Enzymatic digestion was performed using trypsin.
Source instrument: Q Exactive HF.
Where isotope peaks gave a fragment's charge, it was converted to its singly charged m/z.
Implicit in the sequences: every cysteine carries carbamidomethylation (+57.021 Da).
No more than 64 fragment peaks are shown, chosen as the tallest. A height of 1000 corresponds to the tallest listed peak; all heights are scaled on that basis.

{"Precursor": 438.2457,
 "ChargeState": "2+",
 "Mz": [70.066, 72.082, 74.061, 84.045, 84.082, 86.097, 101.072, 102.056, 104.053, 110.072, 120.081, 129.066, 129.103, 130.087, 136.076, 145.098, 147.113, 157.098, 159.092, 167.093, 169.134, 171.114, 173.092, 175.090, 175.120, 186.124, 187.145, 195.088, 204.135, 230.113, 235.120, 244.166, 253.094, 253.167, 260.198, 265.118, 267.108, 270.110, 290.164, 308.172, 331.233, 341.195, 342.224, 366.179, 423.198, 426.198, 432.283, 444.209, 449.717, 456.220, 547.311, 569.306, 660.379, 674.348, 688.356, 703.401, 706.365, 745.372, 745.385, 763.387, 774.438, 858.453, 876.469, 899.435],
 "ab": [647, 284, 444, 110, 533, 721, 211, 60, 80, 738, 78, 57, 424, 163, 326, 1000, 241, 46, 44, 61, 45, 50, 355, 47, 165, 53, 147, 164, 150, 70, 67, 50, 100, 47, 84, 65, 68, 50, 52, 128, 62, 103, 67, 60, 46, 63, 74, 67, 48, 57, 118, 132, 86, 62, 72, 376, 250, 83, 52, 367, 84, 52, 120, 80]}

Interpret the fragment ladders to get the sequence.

The precursor, m/z 438.2457 with charge state 2+, has neutral mass 874.477 Da.

y ladder as read from the C-terminus, with water plus a proton (19.018) as the base:
y1 147.113: +128.095 = K
y2 260.198: +113.085 = L/I
y3 331.233: +71.035 = A
y4 432.283: +101.050 = T
y5 547.311: +115.028 = D
y ion 703.401: +156.090 = a gap, perhaps R, or G + V
y ion 774.438: +71.037 = A
Between the last y ion and the whole peptide (MH+): 101.05 = T

b series read N-terminus first; origin at a proton (1.007):
b2 173.092: +172.085 = a gap, perhaps A + T
b3 230.113: +57.021 = G
b5 444.209: +214.096 = a gap, perhaps D + V

Given the precursor mass, the b ion at 230.113 and the y ion at 547.311 break bonds that are 99.07 apart: V

The matched sequence, TAGVDTALK, has a theoretical mass of 874.476 Da. The steps do not tell L from I, so the letters chosen there are not shown by the ladders.

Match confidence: 99%
Explained peaks: 147.113 y_1; 260.198 y_2; 331.233 y_3; 432.283 y_4; 547.311 y_5; 703.401 y_7; 774.438 y_8; 173.092 b_2; 230.113 b_3; 444.209 b_5; 129.103 y_1-18; 130.087 y_1-17; 426.198 b_5-18; 74.061 a_1; 145.098 a_2; 72.082 immonium V; 84.082 immonium K-17; 86.097 immonium L/I